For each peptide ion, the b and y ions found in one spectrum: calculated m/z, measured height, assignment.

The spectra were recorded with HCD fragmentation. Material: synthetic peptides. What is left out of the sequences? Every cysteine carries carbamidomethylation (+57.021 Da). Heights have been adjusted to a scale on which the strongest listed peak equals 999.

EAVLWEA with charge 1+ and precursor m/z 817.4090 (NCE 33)
201.09 629 b2
300.16 999 b3
405.18 130 y3
413.24 240 b4
599.32 150 b5
728.36 70 b6

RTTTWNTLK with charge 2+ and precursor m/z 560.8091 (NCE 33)
147.11 709 y1
260.20 280 y2
323.67 100 b5^2+
359.20 50 b3
361.24 120 y3
380.69 70 b6^2+
431.21 260 b7^2+
460.25 350 b4
475.29 40 y4
646.33 450 b5
661.37 40 y5
760.37 739 b6
861.42 999 b7
863.46 60 y7
964.51 40 y8
974.51 410 b8

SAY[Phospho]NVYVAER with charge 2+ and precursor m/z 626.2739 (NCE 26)
159.08 150 b2
175.12 70 y1
304.16 80 y2
375.20 400 y3
402.11 160 b3
474.27 320 y4
516.15 180 b4
547.24 20 y8^2+
582.76 50 y9^2+
615.22 280 b5
637.33 999 y5
736.40 190 y6
778.28 80 b6
850.44 230 y7
877.35 50 b7
948.39 20 b8
1077.43 10 b9
1093.47 350 y8

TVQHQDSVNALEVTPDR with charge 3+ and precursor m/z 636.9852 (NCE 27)
175.12 70 y1
194.10 10 y3^2+
201.12 60 b2
244.63 20 y4^2+
387.20 280 y3
398.68 20 b7^2+
415.22 70 y7^2+
448.22 10 b8^2+
466.24 30 b4
488.25 460 y4
505.24 340 b9^2+
540.76 719 b10^2+
587.31 739 y5
597.30 110 b11^2+
661.82 130 b12^2+
709.33 40 b6
716.36 999 y6
761.88 30 b14^2+
796.36 110 b7
829.44 320 y7
854.92 10 y15^2+
895.43 140 b8
900.48 90 y8
1009.47 100 b9
1014.52 100 y9
1080.51 330 b10
1193.59 50 b11
1322.63 10 b12

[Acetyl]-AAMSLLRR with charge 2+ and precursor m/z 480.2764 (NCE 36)
175.12 999 y1
185.09 330 b2
316.13 110 b3
322.71 70 y5^2+
388.23 130 y6^2+
403.16 60 b4
423.75 160 y7^2+
444.30 60 y3
557.39 50 y4
644.42 150 y5
775.46 60 y6
785.43 110 b7
846.50 30 y7

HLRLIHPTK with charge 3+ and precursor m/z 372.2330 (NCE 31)
147.11 639 y1
173.11 30 y3^2+
204.13 90 b3^2+
248.16 360 y2
251.15 120 b2
260.67 60 b4^2+
317.21 160 b5^2+
345.21 340 y3
385.74 819 b6^2+
407.25 190 b3
434.27 60 b7^2+
482.27 20 y4
484.79 30 b8^2+
489.32 90 y8^2+
520.34 310 b4
633.42 999 b5
770.48 629 b6

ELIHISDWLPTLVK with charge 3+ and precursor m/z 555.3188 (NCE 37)
147.11 150 y1
243.13 40 b2
246.18 190 y2
279.19 220 y5^2+
356.22 10 b3
359.27 130 y3
460.31 170 y4
493.28 210 b4
557.37 999 y5
606.36 140 b5
670.45 80 y6
693.39 30 b6
808.42 220 b7
856.53 10 y7
994.50 90 b8
1058.59 10 y9

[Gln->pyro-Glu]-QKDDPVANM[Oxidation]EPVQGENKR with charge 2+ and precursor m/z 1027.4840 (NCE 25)
175.12 80 y1
417.26 30 y3
470.19 80 b4
546.30 10 y4
603.32 70 y5
666.31 100 b6
694.83 10 y12^2+
731.38 40 y6
737.35 60 b7
792.89 999 y14^2+
850.41 180 y15^2+
851.39 10 b8
907.92 30 y16^2+
927.50 160 y8
998.42 10 b9
1056.54 40 y9
1127.47 70 b10
1203.58 30 y10
1317.62 60 y11
1323.59 10 b12
1388.66 80 y12
1451.65 20 b13
1584.78 30 y14
1637.71 10 b15
1879.85 10 b17

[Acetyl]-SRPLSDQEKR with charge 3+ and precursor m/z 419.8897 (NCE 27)
152.11 100 y2^2+
175.12 300 y1
216.63 40 y3^2+
280.66 599 y4^2+
286.15 649 b2
292.16 100 b5^2+
303.21 320 y2
338.17 999 y5^2+
381.69 270 y6^2+
383.20 190 b3
432.26 839 y3
486.76 380 y8^2+
496.29 859 b4
560.32 330 y4
564.81 60 y9^2+
583.32 729 b5
675.34 539 y5
698.35 889 b6
762.37 170 y6
826.41 120 b7
955.45 70 b8

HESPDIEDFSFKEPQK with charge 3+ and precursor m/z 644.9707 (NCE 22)
147.11 170 y1
267.11 549 b2
354.14 60 b3
372.22 360 y3
404.68 60 b7^2+
501.27 80 y4
505.77 639 y8^2+
563.28 190 y9^2+
566.22 180 b5
579.24 50 b10^2+
627.80 150 y10^2+
629.36 150 y5
679.30 270 b6
684.35 230 y11^2+
776.43 230 y6
781.34 579 b13^2+
790.39 290 y13^2+
808.35 160 b7
833.90 999 y14^2+
863.46 270 y7
893.90 350 b15^2+
898.42 470 y15^2+
923.37 539 b8
1010.53 60 y8
1125.56 70 y9